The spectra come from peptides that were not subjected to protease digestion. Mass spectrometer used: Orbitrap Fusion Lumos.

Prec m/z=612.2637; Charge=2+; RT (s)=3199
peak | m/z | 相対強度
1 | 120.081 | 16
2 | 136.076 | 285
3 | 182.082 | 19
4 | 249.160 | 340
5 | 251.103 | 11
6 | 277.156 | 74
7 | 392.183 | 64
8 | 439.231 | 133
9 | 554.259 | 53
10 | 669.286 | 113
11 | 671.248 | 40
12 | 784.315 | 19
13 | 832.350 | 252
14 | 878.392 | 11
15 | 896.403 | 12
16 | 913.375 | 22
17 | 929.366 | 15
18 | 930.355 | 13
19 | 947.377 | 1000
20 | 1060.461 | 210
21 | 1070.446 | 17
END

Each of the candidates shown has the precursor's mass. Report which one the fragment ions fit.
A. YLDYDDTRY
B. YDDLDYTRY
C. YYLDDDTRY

Candidate A.

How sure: firm
Annotation:
mz,ion
136.076,Imm-Y
182.082,y1
249.160,a2
277.156,b2
392.183,b3
439.231,y3
554.259,y4
669.286,y5
832.350,y6
929.366,y7-H2O
930.355,y7-NH3
947.377,y7
1060.461,y8